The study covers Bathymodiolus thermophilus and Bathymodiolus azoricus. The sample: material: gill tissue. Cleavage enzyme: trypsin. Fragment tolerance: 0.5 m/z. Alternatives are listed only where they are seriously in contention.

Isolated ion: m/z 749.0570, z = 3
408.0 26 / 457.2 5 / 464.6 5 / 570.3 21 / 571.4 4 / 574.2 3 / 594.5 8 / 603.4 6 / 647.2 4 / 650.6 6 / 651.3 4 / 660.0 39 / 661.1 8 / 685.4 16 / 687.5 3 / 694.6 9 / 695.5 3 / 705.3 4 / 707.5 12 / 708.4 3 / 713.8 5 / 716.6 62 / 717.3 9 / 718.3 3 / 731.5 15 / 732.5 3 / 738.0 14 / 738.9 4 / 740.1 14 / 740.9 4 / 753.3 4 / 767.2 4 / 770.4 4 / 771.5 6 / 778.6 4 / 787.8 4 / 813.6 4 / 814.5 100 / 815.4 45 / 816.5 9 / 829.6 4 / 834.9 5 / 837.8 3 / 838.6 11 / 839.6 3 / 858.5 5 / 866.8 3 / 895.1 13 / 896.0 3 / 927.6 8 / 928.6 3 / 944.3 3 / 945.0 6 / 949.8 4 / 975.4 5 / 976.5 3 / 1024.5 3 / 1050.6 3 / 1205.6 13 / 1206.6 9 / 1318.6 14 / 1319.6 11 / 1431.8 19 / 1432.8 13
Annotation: y5 570.3, y6 +M[Oxidation] 717.3, y7 +P 814.5, y7++ 408.0, y8 +L 927.6, y12++ 694.6, y13++ +S 738.0, y17++ 895.1, b4 457.2, b8 771.5, b9 +S 858.5, b12 +PSY 1205.6, b12++ 603.4, b13 +I 1318.6, b13++ 660.0, b14 +L 1431.8, b14++ 716.6, b16++ +PM[Oxidation] 838.6, y12-H2O++ 685.4, b11-H2O 1024.5, b12-H2O++ 594.5, b14-H2O++ 707.5, y6 isotope 718.3, y7 isotope 815.4, y8 isotope 928.6, b12 isotope 1206.6, b13 isotope 1319.6, b14 isotope 1432.8
Ranking:
* N[Deamidated]EIVGGTVSPSYILPM[Oxidation]PGLQR (95%)
Mods: deamidation on N1 and oxidation on M16; Calculated mass: 2244.1460 Da; Precursor error: +1.4 ppm; Intensity explained: 75%; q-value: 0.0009; Measured neutral mass: 2244.149 Da; Order not fixed by the main ion series: N1-V4, G5-V8, P10-Y12, P17-R21